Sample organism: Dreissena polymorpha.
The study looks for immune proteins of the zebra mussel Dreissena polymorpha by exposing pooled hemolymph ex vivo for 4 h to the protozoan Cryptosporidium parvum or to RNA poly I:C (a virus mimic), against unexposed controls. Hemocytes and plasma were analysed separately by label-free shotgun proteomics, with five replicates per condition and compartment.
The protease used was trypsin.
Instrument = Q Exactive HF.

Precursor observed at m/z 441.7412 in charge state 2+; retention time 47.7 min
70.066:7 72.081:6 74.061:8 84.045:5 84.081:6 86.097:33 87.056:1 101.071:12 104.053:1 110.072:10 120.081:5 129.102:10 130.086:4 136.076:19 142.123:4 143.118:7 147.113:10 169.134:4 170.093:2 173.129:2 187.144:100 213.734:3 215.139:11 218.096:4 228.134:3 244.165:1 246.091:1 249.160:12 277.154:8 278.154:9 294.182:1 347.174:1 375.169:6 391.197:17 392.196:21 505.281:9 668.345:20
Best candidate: TLYINMK
Probability: 99%
Mods: none
Elemental formula: C40H67N9O11S
Theoretical neutral mass: 881.4681 Da
Cleavages seen: 5 of 6
Protein: Uncharacterized protein (DPMN_163179, A0A9D4ERL0)
Location: 446-452
Interpreted peaks:
y1 +K: 147.113
y2 +M: 278.154
y3 +N: 392.196
y4 +I: 505.281
y5 +Y: 668.345
b2 +TL: 215.139
y1-H2O: 129.102
y1-NH3: 130.086
y3-NH3: 375.169
a1: 74.061
a2: 187.144
int(NM-CO): 218.096
int(IN): 228.134
int(NM): 246.091
int(LY-CO): 249.160
int(LY): 277.154
int(YIN): 391.197
K-NH3 immonium: 84.081
L/I immonium: 86.097
N immonium: 87.056
M immonium: 104.053
Y immonium: 136.076